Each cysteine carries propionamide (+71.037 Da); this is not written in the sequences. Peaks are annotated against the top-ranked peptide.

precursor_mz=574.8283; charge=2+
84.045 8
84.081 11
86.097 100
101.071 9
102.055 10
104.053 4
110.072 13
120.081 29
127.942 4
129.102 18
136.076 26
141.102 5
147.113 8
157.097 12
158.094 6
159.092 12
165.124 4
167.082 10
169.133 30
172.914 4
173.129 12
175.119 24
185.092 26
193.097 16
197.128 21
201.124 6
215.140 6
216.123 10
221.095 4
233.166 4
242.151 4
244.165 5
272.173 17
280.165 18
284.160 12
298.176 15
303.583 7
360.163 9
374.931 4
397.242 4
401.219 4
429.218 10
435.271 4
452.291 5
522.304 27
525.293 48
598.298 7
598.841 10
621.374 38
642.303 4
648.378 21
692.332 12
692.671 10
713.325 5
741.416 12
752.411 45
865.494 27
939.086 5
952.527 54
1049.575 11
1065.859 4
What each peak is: 175.12 -> y1+ +R, 435.27 -> y3+ +FL, 522.30 -> y4+ +S, 621.37 -> y5+ +V, 752.41 -> y6+ +M, 865.49 -> y7+ +L, 952.53 -> y8+ +S, 1049.58 -> y9+ +P, 525.29 -> y9++, 197.13 -> b2+ +VP, 284.16 -> b3+ +S, 397.24 -> b4+ +L, 158.09 -> y1-NH3+, 169.13 -> a2+, 157.10 -> internal-PS-CO, 167.08 -> internal-PS-H2O, 173.13 -> internal-SL-CO, 185.09 -> internal-PS, 201.12 -> internal-SL, 280.17 -> internal-PSL-H2O, 298.18 -> internal-PSL, 429.22 -> internal-PSLM, 86.10 -> imm. L/I, 104.05 -> imm. M, 120.08 -> imm. F
Proposed peptides:
* VPSLMVSFLR (0.99)
Formula: C53H89N13O13S; Theoretical neutral mass: 1147.6424 Da; Source protein: Glutathione-dependent dehydroascorbate reductase (LOC785216, E1BJ08); Organism: Bos taurus; Neutral mass: 1147.642 Da; Order not shown by the fragments: F8-L9

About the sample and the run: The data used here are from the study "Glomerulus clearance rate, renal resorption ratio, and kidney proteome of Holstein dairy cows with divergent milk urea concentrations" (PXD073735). Organism: Bos taurus. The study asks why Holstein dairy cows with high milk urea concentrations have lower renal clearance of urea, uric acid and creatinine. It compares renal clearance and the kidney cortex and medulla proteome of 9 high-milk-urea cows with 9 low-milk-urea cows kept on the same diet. The sample: strain: German Holstein; material: kidney cortex and medulla; medium: total mixed ration, 15% crude protein. Proteins were proteolysed with trypsin. The experiment used Q Exactive HF as its mass spectrometer.